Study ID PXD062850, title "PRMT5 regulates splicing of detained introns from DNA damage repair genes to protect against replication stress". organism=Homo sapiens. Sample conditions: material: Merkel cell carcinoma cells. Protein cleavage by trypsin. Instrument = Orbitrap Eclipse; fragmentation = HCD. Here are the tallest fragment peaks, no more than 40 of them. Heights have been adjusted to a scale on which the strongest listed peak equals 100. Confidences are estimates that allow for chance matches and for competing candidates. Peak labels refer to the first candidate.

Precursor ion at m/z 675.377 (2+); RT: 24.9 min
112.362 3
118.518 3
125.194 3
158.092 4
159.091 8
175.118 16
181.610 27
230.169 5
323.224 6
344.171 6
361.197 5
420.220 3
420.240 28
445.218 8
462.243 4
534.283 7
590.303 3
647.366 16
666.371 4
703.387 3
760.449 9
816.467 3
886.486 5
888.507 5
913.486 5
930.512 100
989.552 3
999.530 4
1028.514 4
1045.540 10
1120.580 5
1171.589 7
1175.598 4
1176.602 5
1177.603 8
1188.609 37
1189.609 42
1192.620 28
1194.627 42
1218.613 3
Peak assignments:
175.118,y1 +R
361.197,y2 +W
462.243,y3 +T
590.303,y4 +Q
703.387,y5 +I
816.467,y6 +I
930.512,y7 +N
420.240,b1 +[TMTpro]-N[Deamidated]
534.283,b2 +N
647.366,b3 +I
760.449,b4 +I
888.507,b5 +Q
989.552,b6 +T
158.092,y1-NH3
344.171,y2-NH3
445.218,y3-NH3
913.486,y7-NH3
666.371,precursor-H2O^2
159.091,imm W
Possible sequences:
#1 [TMTpro]-N[Deamidated]NIIQTWR (almost certain, 99%)
Calculated monoisotopic mass: 1348.7424 Da
Intensity explained: 48%
Organism: Homo sapiens
Neutral mass: 1348.739 Da
Order not shown by the fragments: none